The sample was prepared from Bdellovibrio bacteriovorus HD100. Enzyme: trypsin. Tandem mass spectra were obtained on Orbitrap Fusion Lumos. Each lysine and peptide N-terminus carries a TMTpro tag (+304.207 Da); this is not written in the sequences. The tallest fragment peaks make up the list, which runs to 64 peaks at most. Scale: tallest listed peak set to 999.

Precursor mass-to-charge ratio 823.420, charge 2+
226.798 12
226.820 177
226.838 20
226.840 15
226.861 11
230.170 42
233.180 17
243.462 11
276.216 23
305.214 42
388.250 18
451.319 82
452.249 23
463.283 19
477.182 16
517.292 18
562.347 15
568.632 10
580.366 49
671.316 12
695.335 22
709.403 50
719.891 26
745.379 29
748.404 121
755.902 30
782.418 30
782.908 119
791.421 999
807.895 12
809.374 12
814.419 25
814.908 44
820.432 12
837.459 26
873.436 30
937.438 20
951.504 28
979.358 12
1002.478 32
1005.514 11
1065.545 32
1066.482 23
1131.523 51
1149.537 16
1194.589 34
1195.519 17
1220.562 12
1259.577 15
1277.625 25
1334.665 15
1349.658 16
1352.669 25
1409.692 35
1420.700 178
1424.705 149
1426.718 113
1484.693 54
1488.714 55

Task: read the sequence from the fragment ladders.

Precursor record: m/z 823.420 | charge 2+ | neutral mass 1644.825 Da.

y-ion ladder, read starting at the C-terminus, from H2O plus a proton (19.018):
y1 451.319: +432.301 = K(+304.21)
y2 580.366: +129.047 = E
y3 709.403: +129.037 = E
y4 837.459: +128.056 = Q
y5 951.504: +114.045 = N
y6 1065.545: +114.041 = N
y7 1194.589: +129.044 = E
Going from the last y ion to the whole peptide (MH+): 451.24 = M(+15.99) with the terminal +304.21

Start at 1.007 (a proton) and follow the b series from the N-terminus:
b1 452.249: +451.242 = M(+15.99) with the terminal +304.21
b3 695.335: +243.086 = a gap consistent with D + Q, or E + N, or G + W
b4 809.374: +114.039 = N
b5 937.438: +128.064 = Q
b6 1066.482: +129.044 = E
b7 1195.519: +129.037 = E
Final b -> MH+ less water: 432.30 = K(+304.21)

M[Oxidation]ENNQEEK, calculated mass 1644.827 Da, is the peptide that was matched.

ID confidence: near certain
Ion assignments: 305.214 (cleaved tag), 451.319 (y1), 452.249 (b1), 517.292 (b2-CH4SO), 562.347 (y2-H2O), 580.366 (y2), 695.335 (b3), 709.403 (y3), 745.379 (b4-CH4SO), 791.421 (parent-CH4SO²⁺), 809.374 (b4), 814.419 (parent-H2O²⁺), 814.908 (parent-NH3²⁺), 820.432 (y4-NH3), 837.459 (y4), 873.436 (b5-CH4SO), 937.438 (b5), 951.504 (y5), 1002.478 (b6-CH4SO), 1065.545 (y6), 1066.482 (b6), 1131.523 (b7-CH4SO), 1194.589 (y7), 1195.519 (b7)